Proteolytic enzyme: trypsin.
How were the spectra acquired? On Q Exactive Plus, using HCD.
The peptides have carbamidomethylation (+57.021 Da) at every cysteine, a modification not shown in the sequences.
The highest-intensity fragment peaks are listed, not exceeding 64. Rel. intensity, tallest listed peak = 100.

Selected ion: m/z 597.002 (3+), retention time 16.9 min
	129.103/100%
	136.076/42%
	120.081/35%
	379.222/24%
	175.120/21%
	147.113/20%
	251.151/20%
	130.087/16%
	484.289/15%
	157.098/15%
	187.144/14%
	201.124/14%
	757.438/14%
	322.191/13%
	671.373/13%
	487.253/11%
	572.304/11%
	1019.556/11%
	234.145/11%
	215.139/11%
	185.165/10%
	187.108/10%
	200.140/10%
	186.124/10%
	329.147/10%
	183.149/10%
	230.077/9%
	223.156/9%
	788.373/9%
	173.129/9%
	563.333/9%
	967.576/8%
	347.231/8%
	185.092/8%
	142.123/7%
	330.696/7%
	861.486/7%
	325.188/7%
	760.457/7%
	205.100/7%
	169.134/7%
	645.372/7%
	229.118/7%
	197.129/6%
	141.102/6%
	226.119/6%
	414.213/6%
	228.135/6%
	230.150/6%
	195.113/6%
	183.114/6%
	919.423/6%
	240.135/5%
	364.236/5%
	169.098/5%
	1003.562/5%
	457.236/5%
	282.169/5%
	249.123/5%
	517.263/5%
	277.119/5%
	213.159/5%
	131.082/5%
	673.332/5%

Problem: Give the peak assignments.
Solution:
m/z 147.11: y1 +K
m/z 234.15: y2 +S
m/z 347.23: y3 +L
m/z 484.29: y4 +H
m/z 861.49: y7 +TYL
m/z 1019.56: y9 +GT
m/z 215.14: b2 +LT
m/z 572.30: b5 +KND
m/z 671.37: b6 +V
m/z 129.10: y1-H2O
m/z 130.09: y1-NH3
m/z 197.13: b2-H2O
m/z 187.14: a2
m/z 329.15: int NDV
m/z 364.24: int LHL
m/z 414.21: int YLH
m/z 136.08: immonium Y

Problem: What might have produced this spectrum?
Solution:
#1 LTKNDVVGTTYLHLSK [99%]